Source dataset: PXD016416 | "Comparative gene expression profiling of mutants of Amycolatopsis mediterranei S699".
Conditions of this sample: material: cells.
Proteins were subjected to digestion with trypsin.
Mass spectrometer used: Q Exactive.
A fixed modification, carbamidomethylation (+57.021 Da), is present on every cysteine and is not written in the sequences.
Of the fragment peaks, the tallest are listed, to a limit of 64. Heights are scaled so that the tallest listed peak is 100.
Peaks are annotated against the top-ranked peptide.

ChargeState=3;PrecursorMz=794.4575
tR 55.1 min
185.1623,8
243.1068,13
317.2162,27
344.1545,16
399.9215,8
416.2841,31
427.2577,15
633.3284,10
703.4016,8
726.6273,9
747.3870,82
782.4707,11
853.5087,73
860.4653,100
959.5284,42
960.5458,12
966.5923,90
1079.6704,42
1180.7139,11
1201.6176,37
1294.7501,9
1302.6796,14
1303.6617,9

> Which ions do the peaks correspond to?
243.1068 = internal-GGQ, 317.2162 = y3, 344.1545 = internal-TGGQ, 416.2841 = y4, 427.2577 = b8²⁺, 703.4016 = b14-NH3²⁺, 747.3870 = y7, 782.4707 = b7, 853.5087 = b8, 860.4653 = y8, 959.5284 = y9, 966.5923 = b9, 1079.6704 = b10, 1180.7139 = b11, 1294.7501 = b13, 1302.6796 = y13

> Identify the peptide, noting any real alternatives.
KAILQDIAILTGGQVISEDVGLK, very high, 99%

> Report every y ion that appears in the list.
y3, y4, y7, y8, y9 and y13.

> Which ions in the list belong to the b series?
b7, b8, b9, b10, b11 and b13.

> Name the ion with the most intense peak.
m/z 860.4653: y8, the last 8 residues (ISEDVGLK), charge 1+.

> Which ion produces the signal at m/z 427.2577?
Ion: b8²⁺. m/z: 427.2577. Corresponds to the first 8 residues (KAILQDIA), charge 2+.